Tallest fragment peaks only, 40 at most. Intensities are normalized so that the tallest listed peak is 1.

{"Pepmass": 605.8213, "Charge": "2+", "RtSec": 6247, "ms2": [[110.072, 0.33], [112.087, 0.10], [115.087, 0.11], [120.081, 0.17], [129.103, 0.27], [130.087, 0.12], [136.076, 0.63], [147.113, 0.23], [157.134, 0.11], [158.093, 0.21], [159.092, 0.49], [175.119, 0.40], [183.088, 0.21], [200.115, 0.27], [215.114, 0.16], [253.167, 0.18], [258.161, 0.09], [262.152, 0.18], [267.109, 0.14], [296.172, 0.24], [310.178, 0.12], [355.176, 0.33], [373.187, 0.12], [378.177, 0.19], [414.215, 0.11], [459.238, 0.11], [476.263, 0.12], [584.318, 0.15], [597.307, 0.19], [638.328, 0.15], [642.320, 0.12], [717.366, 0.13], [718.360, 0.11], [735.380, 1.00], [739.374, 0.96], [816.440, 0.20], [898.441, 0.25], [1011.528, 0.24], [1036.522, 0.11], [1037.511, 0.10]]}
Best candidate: (+43.01)-RLYPGSVYGR
How sure: firm, 99%
Modified residues: carbamylation on the N-terminus
Chemical formula: C54H83N17O15
Explained intensity: 51%
Cleavages seen: 7 of 9
Precursor neutral mass: 1209.628 Da
Identified fragments:
- 112.087: imm. R-NH3
- 136.076: imm. Y
- 158.093: y1-NH3
- 175.119: y1
- 200.115: b1
- 215.114: y2-NH3
- 296.172: b2-NH3
- 378.177: y3-NH3
- 459.238: b3-NH3
- 476.263: b3
- 597.307: prec-NH3 2+
- 638.328: y6
- 717.366: b6
- 718.360: y7-NH3
- 735.380: y7
- 816.440: b7
- 898.441: y8
- 1011.528: y9
- 1036.522: b9

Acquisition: Species of origin: Homo sapiens. Conditions of this sample: strain: HEK293T; material: cells; method: Q Exactive, data-dependent MS/MS. Digestion enzyme: trypsin. Dissociation method: HCD.